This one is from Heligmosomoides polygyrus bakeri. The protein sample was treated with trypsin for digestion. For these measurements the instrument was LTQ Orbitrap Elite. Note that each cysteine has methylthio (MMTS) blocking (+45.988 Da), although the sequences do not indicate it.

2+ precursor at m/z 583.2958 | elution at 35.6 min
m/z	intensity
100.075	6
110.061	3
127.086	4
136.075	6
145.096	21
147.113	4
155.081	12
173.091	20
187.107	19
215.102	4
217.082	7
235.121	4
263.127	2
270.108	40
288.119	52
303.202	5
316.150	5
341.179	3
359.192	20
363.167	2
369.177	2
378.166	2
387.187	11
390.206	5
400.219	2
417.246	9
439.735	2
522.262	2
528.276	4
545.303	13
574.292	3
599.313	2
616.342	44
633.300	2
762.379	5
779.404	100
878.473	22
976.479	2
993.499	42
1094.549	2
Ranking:
- ATDVYAQNGVK, 0.99
Chemical formula: C50H80N14O18
Explained intensity: 95%
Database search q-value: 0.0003
Protein: Venom allergen/ancylostoma secreted protein-like 3 isoform 1 (G4XWX0)
Taxon: Heligmosomoides polygyrus
Measured neutral mass: 1164.577 Da
Stretches of unproven order: G9-V10
Labelled peaks: 136.075 is immonium Y; 145.096 is a2; 147.113 is y1; 155.081 is b2-18; 173.091 is b2; 187.107 is internal-DV-28; 215.102 is internal-DV; 217.082 is internal-TD; 270.108 is b3-18; 288.119 is b3; 303.202 is y3; 316.150 is internal-TDV; 359.192 is a4; 363.167 is internal-YAQ; 369.177 is b4-18; 378.166 is internal-DVY; 387.187 is b4; 390.206 is y7(2+); 400.219 is y4-17; 417.246 is y4; 439.735 is y8(2+); 528.276 is y5-17; 545.303 is y5; 574.292 is p-18(2+); 599.313 is y6-17; 616.342 is y6; 762.379 is y7-17; 779.404 is y7; 878.473 is y8; 976.479 is y9-17; 993.499 is y9; 1094.549 is y10